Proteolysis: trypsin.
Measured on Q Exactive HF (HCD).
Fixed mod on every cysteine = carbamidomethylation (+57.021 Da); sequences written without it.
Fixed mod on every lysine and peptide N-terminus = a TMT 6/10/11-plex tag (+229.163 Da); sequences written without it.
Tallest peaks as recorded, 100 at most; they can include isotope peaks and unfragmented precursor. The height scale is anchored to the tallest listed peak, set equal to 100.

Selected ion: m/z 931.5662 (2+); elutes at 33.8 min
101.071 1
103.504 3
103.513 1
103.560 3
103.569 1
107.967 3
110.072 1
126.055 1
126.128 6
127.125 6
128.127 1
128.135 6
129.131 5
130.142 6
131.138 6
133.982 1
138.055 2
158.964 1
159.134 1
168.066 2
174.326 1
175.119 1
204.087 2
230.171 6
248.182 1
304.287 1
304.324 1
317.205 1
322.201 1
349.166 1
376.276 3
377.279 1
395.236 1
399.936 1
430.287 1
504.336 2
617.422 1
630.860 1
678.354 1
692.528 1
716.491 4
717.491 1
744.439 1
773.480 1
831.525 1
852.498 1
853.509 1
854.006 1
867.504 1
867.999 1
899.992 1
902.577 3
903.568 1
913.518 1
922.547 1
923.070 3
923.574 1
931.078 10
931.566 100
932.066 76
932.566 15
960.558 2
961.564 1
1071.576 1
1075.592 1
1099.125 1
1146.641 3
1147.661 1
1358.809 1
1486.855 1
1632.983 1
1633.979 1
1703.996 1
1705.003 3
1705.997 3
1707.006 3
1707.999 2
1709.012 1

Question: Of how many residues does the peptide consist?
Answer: Residue count: 10.

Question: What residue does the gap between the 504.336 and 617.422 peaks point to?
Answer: Gap 113.086: leucine or isoleucine (L/I), residue mass 113.084.

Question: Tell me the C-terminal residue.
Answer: Lysine (K)

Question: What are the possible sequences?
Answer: SLKDEDVLQK
Reliability: high

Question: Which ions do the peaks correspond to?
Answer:
ion	m/z
y1	376.276
y2	504.336
y3	617.422
y4	716.491
y5	831.525
y6	960.558
y7	1075.592
y9(2+)	773.480
b1	317.205
b2	430.287
b4	902.577
b6	1146.641
b8	1358.809
b9	1486.855
prec-H2O(2+)	922.547
prec-NH3(2+)	923.070
prec(2+)	931.566
imm(Q)	101.071
tag ion	230.171
reporter	126.128
reporter	127.125
reporter	128.127
reporter	128.135
reporter	129.131
reporter	130.142
reporter	131.138
y1 isotope	377.279
y4 isotope	717.491
prec-NH3(2+) isotope	923.574
prec(2+) isotope	932.066
prec(2+) 2nd isotope	932.566
y6 isotope	961.564

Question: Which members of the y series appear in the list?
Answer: y1, y2, y3, y4, y5, y6, y7 and y9.

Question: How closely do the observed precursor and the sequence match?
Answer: The m/z calculates to 931.5637, so the error is +2.6 ppm.